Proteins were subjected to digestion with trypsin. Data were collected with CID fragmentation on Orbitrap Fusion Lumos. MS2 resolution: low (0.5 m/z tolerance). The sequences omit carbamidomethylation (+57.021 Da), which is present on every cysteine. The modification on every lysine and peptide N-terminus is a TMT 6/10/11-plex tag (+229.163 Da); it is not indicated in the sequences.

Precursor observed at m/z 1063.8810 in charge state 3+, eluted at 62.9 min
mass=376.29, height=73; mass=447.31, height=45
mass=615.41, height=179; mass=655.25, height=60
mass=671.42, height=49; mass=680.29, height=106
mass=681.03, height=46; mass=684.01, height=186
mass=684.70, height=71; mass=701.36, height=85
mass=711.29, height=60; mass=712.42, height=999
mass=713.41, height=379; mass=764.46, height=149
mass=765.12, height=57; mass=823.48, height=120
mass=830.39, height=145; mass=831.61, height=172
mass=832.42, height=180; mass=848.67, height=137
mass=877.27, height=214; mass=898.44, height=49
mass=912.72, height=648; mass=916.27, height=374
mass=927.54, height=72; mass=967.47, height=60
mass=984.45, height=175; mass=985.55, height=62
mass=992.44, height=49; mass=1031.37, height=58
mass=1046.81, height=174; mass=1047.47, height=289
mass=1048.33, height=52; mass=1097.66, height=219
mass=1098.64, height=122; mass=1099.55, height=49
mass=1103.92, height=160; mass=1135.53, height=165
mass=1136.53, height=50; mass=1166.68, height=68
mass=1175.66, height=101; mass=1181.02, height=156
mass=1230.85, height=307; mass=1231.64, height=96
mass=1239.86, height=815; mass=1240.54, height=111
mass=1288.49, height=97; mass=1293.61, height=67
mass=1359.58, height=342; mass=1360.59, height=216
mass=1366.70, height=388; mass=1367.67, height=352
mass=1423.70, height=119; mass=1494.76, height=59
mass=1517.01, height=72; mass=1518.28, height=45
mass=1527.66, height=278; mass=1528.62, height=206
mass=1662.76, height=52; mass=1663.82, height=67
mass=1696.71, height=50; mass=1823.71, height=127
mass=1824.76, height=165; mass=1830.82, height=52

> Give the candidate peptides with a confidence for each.
DRAEEPMATEPAPAGAPGDLGSQPPAAK
Confidence: 99%

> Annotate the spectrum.
y1 at 376.29, y2 at 447.31, y4 at 615.41, b10++ at 680.29, y12++ at 684.01, b4 at 701.36, y5 at 712.42, y5 isotope at 713.41, b12++ at 764.46, b5 at 830.39, y16++ at 832.42, b14++ at 848.67, b15++ at 877.27, b16++ at 912.72, y18++ at 916.27, y7 at 927.54, y8-NH3 at 967.47, y8 at 984.45, y8 isotope at 985.55, b19++ at 1047.47, y9 at 1097.66, y9 isotope at 1098.64, b20++ at 1103.92, b22-H2O++ at 1166.68, b22++ at 1175.66, y23++ at 1181.02, b23++ at 1239.86, b24++ at 1288.49, b10 at 1359.58, b10 isotope at 1360.59, y12 at 1366.70, y12 isotope at 1367.67, y27++ at 1423.70, y14 at 1494.76, b12 at 1527.66, b12 isotope at 1528.62, y16 at 1662.76, b16 at 1823.71, b16 isotope at 1824.76, y18 at 1830.82